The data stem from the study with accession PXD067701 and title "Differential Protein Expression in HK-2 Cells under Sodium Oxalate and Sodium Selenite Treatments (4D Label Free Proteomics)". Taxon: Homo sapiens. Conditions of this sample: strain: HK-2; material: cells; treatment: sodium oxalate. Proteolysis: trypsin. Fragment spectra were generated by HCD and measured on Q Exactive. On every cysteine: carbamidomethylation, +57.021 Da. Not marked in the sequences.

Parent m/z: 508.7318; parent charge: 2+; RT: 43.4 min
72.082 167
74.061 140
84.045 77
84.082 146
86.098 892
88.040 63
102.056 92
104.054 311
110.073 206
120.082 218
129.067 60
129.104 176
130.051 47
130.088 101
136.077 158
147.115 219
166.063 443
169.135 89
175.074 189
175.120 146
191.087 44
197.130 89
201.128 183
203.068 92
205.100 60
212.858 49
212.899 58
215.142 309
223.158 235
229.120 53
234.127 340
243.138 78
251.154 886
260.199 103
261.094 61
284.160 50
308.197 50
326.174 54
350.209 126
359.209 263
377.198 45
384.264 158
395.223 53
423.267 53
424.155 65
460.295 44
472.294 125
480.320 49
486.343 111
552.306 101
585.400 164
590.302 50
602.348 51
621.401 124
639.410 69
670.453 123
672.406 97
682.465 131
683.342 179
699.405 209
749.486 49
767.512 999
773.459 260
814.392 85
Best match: DSMMEYLK (prob. 0.95)
Chemical formula: C43H69N9O15S2 | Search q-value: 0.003 | Protein: Radixin (RDX, P35241) | Specificity: one end was not made by the enzyme
Marked peaks: imm(E-H2O) at 84.045, imm(K-NH3) at 84.082, imm(L/I) at 86.098, a1 at 88.040, imm(E) at 102.056, imm(M) at 104.054, y1-H2O at 129.104, y1-NH3 at 130.088, imm(Y) at 136.077, y1 at 147.115, a2 at 175.074, b2 at 203.068, y2 at 260.199, y3 at 423.267, internal MEY at 424.155, y4 at 552.306, y5 at 683.342, y6 at 814.392